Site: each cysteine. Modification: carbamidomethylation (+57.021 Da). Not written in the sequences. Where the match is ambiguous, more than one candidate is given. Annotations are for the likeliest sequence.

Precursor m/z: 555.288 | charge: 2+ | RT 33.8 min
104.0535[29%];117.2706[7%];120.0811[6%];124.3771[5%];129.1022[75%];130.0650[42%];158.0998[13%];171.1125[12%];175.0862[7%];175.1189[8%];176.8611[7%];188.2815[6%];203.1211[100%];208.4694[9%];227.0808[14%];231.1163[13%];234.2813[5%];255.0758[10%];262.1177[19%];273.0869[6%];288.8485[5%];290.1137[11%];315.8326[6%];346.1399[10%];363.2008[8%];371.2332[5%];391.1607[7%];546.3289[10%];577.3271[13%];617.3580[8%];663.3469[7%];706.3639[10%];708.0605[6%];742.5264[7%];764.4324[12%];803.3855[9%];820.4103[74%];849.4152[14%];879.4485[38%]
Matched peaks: {"y5": 546.33, "y6 +A": 617.36, "y7 +F": 764.43, "y8 +D": 879.45, "b2 +MV": 231.12, "b3 +D": 346.14, "y1-H2O": 129.10, "a2": 203.12, "internal DFAG": 391.16, "immonium M": 104.05, "immonium F": 120.08}
Candidates: {"MVDFAGVKDK": 0.90}
Modifications: none | Elemental formula: C49H80N12O15S | Backbone bonds with an ion: 4 of 9 | Protein's organism: Homo sapiens | Stretches of unproven order: M1-V2, G6-K10

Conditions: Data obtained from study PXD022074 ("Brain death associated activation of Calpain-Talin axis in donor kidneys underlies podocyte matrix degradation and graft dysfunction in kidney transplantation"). Source organism: Homo sapiens. Sample details: run type: fraction series; material: kidney cortex biopsy, pooled; fraction: gel slice 20. The sample was digested using trypsin. Note that the instrument was Q Exactive HF.